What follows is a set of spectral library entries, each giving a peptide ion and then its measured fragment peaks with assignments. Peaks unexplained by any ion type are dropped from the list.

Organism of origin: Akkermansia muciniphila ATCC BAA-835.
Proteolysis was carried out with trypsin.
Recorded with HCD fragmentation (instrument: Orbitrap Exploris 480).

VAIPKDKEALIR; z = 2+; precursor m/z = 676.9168
143.1177=30 "a2"
171.1125=134 "b2"
175.1186=74 "y1"
226.1548=62 "internal PK"
284.1969=34 "b3"
341.1811=29 "internal PKD"
472.3247=41 "y4"
486.7952=68 "y8²⁺"
535.3210=999 "y9²⁺"
591.8633=137 "y10²⁺"
601.3658=46 "y5"
627.3868=35 "y11²⁺"
729.4611=90 "y6"
844.4880=167 "y7"
972.5818=63 "y8"
1052.6132=17 "y9-NH3"
1069.6359=599 "y9"
1182.7233=22 "y10"
Confidence: secure, 99%

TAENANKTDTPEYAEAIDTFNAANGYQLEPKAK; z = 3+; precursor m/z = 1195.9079
129.1026=150 "y1-H2O"
390.1646=189 "internal PEY"
443.2982=999 "y4"
461.2022=185 "internal PEYA"
572.3404=212 "y5"
685.4254=141 "y6"
718.3206=130 "b13²⁺"
745.3382=154 "b14-NH3²⁺"
753.8388=186 "b14²⁺"
818.3548=191 "b15²⁺"
853.8750=133 "b16²⁺"
854.3807=226 "b16²⁺ isotope"
945.4199=219 "b9"
1033.5663=183 "y9"
1046.4794=393 "b10"
1147.6118=258 "y10"
1190.2404=199 "prec-NH3³⁺"
1190.5840=658 "prec-NH3³⁺ isotope"
1218.6444=278 "y11"
1272.5756=131 "b12"
1289.6951=190 "y12"
1403.7368=176 "y13"
1550.7665=129 "y14"
Confidence: secure, 99%

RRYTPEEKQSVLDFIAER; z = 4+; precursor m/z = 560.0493
120.0808=265 "immonium F"
157.1334=505 "internal IA-CO"
175.1190=216 "y1"
185.1285=183 "internal IA"
375.1985=582 "y3"
396.8757=109 "b9³⁺"
425.8861=166 "b10³⁺"
466.7335=194 "b7²⁺"
488.2824=470 "y4"
530.7797=312 "b8²⁺"
534.9454=221 "b13³⁺"
594.8092=218 "b9²⁺"
629.3215=248 "b10-H2O²⁺"
635.3504=614 "y5"
638.3261=182 "b10²⁺"
687.8600=211 "b11²⁺"
750.3779=999 "y6"
801.9144=248 "b13²⁺"
863.4620=670 "y7"
875.4534=139 "b14²⁺"
Confidence: secure, 99%